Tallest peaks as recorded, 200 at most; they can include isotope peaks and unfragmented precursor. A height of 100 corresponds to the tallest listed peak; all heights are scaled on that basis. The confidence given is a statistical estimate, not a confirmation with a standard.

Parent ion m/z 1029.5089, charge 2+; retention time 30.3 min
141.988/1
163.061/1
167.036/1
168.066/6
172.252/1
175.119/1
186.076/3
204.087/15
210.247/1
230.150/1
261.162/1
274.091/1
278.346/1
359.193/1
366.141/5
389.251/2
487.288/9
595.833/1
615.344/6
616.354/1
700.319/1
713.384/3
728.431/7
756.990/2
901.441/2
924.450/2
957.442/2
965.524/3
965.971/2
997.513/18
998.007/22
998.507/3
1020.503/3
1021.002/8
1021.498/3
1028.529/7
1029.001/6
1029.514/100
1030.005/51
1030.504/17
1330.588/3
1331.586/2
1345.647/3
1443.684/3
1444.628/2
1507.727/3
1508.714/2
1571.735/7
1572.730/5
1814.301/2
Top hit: KETKPEPM[Oxidation]EEDLPENKK
Certainty: 0.90
Also possible: nothing close
Calculated monoisotopic mass: 2056.9987 Da; Error: +2.2 ppm; Explained intensity: 60%; Bond coverage: 6 of 16; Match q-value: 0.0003; From protein: Stress-induced-phosphoprotein 1 (STIP1, P31948); Position in protein: 207-223; Neutral mass: 2057.003 Da; Residues the ladder does not order: K1-T3, P5-E6, P7-D11, P13-E14, N15-K17
Fragment matches: 230.150: a2, 359.193: b3, 389.251: y3, 487.288: b4, 615.344: y5, 713.384: b6, 728.431: y6, 997.513: prec-CH4SO 2+, 998.007: prec-CH4SO 2+ iso1, 998.507: prec-CH4SO 2+ iso2, 1020.503: prec-H2O 2+, 1021.002: prec-NH3 2+, 1021.498: prec-NH3 2+ iso1, 1029.514: prec 2+, 1330.588: b11, 1331.586: b11 iso1, 1345.647: y11, 1443.684: b12, 1507.727: y13-CH4SO, 1571.735: y13, 1572.730: y13 iso1

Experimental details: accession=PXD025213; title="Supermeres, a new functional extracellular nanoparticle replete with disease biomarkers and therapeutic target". Sample from Homo sapiens. Protein digestion was performed with trypsin. Fragmentation by HCD; spectra measured on Q Exactive Plus.